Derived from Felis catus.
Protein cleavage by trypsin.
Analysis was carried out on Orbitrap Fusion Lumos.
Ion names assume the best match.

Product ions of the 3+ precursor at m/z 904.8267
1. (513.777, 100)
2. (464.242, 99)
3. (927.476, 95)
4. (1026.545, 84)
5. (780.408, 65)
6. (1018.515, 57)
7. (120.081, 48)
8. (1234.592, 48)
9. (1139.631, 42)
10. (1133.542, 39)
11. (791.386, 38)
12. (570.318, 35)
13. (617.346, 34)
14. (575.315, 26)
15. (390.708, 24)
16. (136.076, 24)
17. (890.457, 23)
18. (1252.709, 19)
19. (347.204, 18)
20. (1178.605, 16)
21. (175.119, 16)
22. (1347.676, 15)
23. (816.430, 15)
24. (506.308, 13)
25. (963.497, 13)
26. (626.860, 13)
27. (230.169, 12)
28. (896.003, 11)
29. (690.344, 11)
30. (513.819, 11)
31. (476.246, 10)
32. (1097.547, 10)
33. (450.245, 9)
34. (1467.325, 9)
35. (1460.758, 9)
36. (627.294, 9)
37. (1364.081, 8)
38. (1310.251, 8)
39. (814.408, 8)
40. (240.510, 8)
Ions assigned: 175.119 [y1 +R], 347.204 [y3 +AT], 476.246 [y4 +E], 575.315 [y5 +V], 690.344 [y6 +D], 791.386 [y7 +T], 890.457 [y8 +V], 1018.515 [y10 +GA], 1133.542 [y11 +D], 1234.592 [y12 +T], 1347.676 [y13 +L], 1460.758 [y14 +L], 617.346 [b4], 780.408 [b5 +Y], 927.476 [b6 +F], 1026.545 [b7 +V], 1139.631 [b8 +L], 1252.709 [b9 +L], 120.081 [immonium F], 136.076 [immonium Y], 230.169 [whole tag]
Leading candidate: (tmt)-TASQYFVLLLLTDGAVTDVEATR
ID confidence: 99%
Also possible: none found
Modified residues: a TMT 6/10/11-plex tag on the N-terminus
Elemental formula: C119[13C]4H199N28[15N]O39
Error: -0.1 ppm
Explained intensity: 64%
Cleavages seen: 17 of 22
Precursor neutral mass: 2711.458 Da
Order taken from the database: T1-Q4, G14-A15, A21-T22